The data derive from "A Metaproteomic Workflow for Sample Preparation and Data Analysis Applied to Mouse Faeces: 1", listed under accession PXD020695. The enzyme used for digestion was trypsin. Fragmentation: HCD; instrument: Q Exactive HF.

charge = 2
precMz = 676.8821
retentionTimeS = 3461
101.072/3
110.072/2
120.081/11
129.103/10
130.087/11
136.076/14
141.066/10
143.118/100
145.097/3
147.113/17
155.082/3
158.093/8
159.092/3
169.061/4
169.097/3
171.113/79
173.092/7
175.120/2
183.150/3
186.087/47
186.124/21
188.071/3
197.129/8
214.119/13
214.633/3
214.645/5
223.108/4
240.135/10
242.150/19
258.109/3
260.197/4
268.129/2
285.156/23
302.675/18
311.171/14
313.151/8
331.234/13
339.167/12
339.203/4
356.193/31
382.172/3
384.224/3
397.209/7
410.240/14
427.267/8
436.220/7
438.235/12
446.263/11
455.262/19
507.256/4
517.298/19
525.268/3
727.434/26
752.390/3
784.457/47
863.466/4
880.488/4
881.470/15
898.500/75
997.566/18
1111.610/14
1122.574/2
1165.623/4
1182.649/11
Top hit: AVANVNGPIADALK
Probability correct: 99%
Runners-up: nothing close
PTMs: none
Elemental formula: C59H101N17O19
Bonds covered: 11 of 13
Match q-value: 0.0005
Order taken from the database: A1-V2, P8-I9
What each peak is: y1-H2O (129.10) | y1-NH3 (130.09) | a2 (143.12) | y1 (147.11) | internal GP (155.08) | internal AN-CO (158.09) | b2 (171.11) | internal AN (186.09) | internal NV-CO (186.12) | internal NV (214.12) | b3 (242.15) | internal ADA (258.11) | y2 (260.20) | internal VAN (285.16) | y3 (331.23) | b4-NH3 (339.17) | internal GPIA (339.20) | b4 (356.19) | internal VANV (384.22) | internal PIAD (397.21) | a5 (427.27) | b5-NH3 (438.24) | y4 (446.26) | b5 (455.26) | y5 (517.30) | y7 (727.43) | y8 (784.46) | y9-H2O (880.49) | y9-NH3 (881.47) | y9 (898.50) | y10 (997.57) | y11 (1111.61) | y12-NH3 (1165.62) | y12 (1182.65)